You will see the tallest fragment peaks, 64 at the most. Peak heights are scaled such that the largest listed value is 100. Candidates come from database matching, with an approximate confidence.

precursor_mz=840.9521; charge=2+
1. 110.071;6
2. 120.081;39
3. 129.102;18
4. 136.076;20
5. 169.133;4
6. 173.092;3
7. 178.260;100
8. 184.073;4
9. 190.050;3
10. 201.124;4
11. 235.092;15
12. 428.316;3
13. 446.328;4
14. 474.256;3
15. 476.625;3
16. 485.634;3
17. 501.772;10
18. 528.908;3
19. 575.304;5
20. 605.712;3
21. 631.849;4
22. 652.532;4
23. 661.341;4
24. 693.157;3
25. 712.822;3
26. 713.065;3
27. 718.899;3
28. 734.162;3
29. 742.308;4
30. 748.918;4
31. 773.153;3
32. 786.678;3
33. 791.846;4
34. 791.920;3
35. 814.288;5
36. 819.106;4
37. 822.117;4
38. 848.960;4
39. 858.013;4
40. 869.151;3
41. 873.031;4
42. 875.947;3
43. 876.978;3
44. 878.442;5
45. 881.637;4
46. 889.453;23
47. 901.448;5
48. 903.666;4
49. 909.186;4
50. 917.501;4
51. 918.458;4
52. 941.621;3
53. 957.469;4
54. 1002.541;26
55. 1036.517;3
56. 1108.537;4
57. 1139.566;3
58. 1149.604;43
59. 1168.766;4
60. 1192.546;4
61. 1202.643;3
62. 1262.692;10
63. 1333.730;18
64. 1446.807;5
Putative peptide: ANTRFALDLFLALSE, 0.99
Formula: C77H121N19O23
Calculated monoisotopic mass: 1679.8883 Da
Error: +0.8 ppm
Bond coverage: 7 of 14
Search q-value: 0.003
Protein: Leukocyte elastase inhibitor (SERPINB1, P30740)
Position in protein: 7-21
Taxon: Homo sapiens
Measured neutral mass: 1679.890 Da
Identified fragments: 120.081 is imm(F), 235.092 is y2, 501.772 is b9++, 575.304 is b10++, 631.849 is b11++, 661.341 is b6, 889.453 is b8, 1002.541 is b9, 1149.604 is b10, 1262.692 is b11, 1333.730 is b12, 1446.807 is b13

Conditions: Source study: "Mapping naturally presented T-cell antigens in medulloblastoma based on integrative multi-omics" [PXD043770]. The sample was obtained from Homo sapiens. Undigested sample; no protease applied. The instrument was Orbitrap Fusion Lumos, and the fragmentation method was HCD.